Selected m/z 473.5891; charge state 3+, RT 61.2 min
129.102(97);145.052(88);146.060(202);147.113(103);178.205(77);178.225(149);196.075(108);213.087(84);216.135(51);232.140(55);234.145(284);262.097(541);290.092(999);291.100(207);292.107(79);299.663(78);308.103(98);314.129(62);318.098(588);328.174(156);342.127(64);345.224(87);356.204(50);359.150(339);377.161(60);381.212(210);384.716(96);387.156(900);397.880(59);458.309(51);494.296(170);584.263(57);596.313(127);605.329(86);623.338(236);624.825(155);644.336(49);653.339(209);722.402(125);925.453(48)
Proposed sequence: LPDEK[GG]VELFSK [0.99]
Mods: a diglycine remnant of ubiquitin on K5
Monoisotopic mass: 1417.7453 Da
Bond coverage: 7 of 10
Organism: Homo sapiens
Measured neutral mass: 1417.745 Da
Labelled peaks:
  129.102 y1-H2O
  147.113 y1
  216.135 y2-H2O
  234.145 y2
  342.127 internal PDE
  381.212 y3
  494.296 y4
  584.263 internal PDEK[GG]
  605.329 y5-H2O
  623.338 y5
  644.336 y10-H2O++
  653.339 y10++
  722.402 y6
  925.453 b7

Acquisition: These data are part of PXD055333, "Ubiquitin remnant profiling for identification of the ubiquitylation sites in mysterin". This sample is of Homo sapiens origin. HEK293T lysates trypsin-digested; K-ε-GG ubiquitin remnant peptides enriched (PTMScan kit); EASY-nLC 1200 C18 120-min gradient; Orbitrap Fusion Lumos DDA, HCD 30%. Experimental condition: strain: HEK293T; material: cells; genotype: mysterin RING finger mutant (H4014N) overexpression; extract: K-ε-GG ubiquitin remnant peptide enrichment. Digestion was done with trypsin. Which instrument and fragmentation? Orbitrap Fusion Lumos and HCD.